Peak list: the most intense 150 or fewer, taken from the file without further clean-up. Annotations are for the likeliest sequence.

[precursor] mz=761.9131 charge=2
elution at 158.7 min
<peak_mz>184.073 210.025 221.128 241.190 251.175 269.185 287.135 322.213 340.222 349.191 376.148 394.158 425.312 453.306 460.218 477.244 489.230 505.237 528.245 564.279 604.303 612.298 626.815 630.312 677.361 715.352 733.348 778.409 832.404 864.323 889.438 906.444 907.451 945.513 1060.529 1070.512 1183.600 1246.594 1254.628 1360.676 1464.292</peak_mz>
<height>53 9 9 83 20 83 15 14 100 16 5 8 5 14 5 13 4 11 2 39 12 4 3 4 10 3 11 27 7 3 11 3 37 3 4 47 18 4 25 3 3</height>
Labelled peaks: 349.191 is y3 +AMK; 477.244 is y4 +Q; 564.279 is y5 +S; 677.361 is y6 +I; 778.409 is y7 +T; 907.451 is y8 +E; 1070.512 is y9 +Y; 1183.600 is y10 +L; 1254.628 is y11 +A; 269.185 is b2 +[Acetyl]-LL; 340.222 is b3 +A; 453.306 is b4 +L; 460.218 is y4-NH3; 889.438 is y8-H2O; 251.175 is b2-H2O; 322.213 is b3-H2O; 241.190 is a2; 425.312 is a4; 287.135 is int SQA; 376.148 is int YET-H2O; 394.158 is int YET
First choice: [Acetyl]-LLALYETISQAMK
Estimated probability: 0.75
Runners-up: other (0.25)

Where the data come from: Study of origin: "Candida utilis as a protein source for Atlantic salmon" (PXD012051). This sample is of Salmo salar origin. Sample conditions: material: blood plasma. Protease for the digest: trypsin. MS/MS acquired on Q Exactive.